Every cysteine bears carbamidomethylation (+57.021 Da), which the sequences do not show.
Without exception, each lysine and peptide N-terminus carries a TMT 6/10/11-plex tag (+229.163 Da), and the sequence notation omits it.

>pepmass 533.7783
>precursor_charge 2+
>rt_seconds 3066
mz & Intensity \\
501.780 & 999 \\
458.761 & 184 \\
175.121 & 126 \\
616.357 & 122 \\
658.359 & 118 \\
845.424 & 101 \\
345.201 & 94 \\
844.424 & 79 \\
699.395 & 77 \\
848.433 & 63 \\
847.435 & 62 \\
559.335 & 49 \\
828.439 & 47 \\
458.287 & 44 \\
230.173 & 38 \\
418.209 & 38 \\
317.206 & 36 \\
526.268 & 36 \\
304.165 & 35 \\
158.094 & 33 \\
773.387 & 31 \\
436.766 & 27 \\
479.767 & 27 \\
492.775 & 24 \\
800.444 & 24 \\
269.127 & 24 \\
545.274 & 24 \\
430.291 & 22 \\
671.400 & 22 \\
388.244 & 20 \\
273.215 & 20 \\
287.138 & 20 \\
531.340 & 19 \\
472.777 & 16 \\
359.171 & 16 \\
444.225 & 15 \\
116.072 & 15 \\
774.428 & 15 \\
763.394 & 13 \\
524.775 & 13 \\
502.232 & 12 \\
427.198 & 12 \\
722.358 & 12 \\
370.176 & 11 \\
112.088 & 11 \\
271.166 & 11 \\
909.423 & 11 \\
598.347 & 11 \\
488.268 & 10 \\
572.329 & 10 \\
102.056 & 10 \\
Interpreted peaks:
175.121	y1
304.165	y2
722.358	y6
345.201	b1
458.287	b2
559.335	b3
616.357	b4
763.394	b5
158.094	y1-NH3
287.138	y2-NH3
444.225	y4-CH4SO
545.274	y5-CH4SO
658.359	y6-CH4SO
598.347	b4-H2O
699.395	b5-CH4SO
828.439	b6-CH4SO
317.206	a1
430.291	a2
531.340	a3
501.780	precursor-CH4SO^2+
524.775	precursor-H2O^2+
102.056	imm(E)
112.088	imm(R-NH3)
230.173	cleaved tag
Candidates, best first: {"DLTGM[Oxidation]ER": 0.99}
Molecular formula: C40[13C]4H76N11[15N]O16S
Calculated monoisotopic mass: 1065.5327 Da
Intensity explained: 68%
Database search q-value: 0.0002
Source protein: Ig domain protein (Dhaf_4481, B8FWI4)
Measured neutral mass: 1065.542 Da
Residues whose order the peaks leave open: none

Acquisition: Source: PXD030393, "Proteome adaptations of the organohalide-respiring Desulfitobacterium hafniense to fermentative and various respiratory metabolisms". The biological material was derived from Desulfitobacterium hafniense DCB-2. The sample: strain: DCB-2; material: cells; extract: OFF-Gel peptide fraction; fraction: 01. The proteins underwent trypsin digestion. The instrument was Orbitrap Fusion Lumos, and the fragmentation method was HCD.